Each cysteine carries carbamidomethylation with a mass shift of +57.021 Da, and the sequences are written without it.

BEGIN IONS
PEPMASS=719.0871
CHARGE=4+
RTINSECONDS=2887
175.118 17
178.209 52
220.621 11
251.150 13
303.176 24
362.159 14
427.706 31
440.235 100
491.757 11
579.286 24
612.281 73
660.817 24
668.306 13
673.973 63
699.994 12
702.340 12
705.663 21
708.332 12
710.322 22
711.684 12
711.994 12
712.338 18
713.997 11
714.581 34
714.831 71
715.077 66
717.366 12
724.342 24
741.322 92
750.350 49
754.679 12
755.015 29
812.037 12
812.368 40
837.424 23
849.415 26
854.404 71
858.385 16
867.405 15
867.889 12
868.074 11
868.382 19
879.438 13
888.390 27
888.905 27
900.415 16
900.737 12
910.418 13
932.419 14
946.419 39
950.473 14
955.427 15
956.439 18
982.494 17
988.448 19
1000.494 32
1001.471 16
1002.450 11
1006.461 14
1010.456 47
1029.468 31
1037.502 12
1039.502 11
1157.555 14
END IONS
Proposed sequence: SGQSEDRQPLPGQQMTLKIEGDHGAR and a calcium ion in place of two protons (+37.947 Da), position not fixed by the fragments
Assignment confidence: 0.40
Identified fragments:
y4 440.235
y7 741.322
y6 612.281
parent-17^4 714.831
y8 854.404
parent-17^4 13C 715.077
b18^3 673.973
b18^2 1010.456
b17^2 946.419
parent-18^4 714.581
y8^2 427.706
b20^3 13C 755.015
y3 303.176
y9 982.494
y1 175.118
b18-18^2 1001.471
b25^3 900.415
y7-18^2 362.159
y24^3 910.418
b22^3 812.037
b20^3 754.679
b19^3 711.684
y9^2 491.757
y4^2 220.621

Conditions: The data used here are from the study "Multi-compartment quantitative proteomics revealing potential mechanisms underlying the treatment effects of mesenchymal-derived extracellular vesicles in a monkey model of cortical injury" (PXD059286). The sample originates from Macaca mulatta. Sample details: material: depleted plasma; health: cortical injury of primary motor cortex; time: 14 days after injury (before second infusion). For digestion, trypsin was used. Setup: Orbitrap Fusion Lumos, HCD.